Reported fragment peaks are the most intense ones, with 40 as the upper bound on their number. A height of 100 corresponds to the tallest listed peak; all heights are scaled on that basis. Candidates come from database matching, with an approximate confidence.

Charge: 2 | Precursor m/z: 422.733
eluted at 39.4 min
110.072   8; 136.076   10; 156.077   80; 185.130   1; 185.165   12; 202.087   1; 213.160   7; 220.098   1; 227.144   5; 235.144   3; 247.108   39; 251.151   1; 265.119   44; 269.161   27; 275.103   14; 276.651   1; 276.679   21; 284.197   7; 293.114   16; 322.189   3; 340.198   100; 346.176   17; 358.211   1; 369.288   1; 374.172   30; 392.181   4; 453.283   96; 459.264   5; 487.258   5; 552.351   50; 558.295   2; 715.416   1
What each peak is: 340.198: y3 | 453.283: y4 | 156.077: y1 | 552.351: y5 | 265.119: a2 | 374.172: b3-H2O | 269.161: y2 | 276.679: y5++ | 293.114: b2 | 275.103: b2-H2O | 185.165: int VI-CO | 136.076: Y immonium | 110.072: H immonium | 284.197: int VIA | 213.160: int VI | 487.258: b4-H2O | 227.144: y4++ | 392.181: b3 | 322.189: y3-H2O | 558.295: b5-H2O | 185.130: int IA | 715.416: y6 | 358.211: y6++ | 251.151: y2-H2O
Sequence: EYVIALH
Chance of being right: 99%
Molecular formula: C40H61N9O11
Cleavages seen: 6 of 6

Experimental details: In terms of species, the sample is from Homo sapiens. Precursor fragmentation: HCD.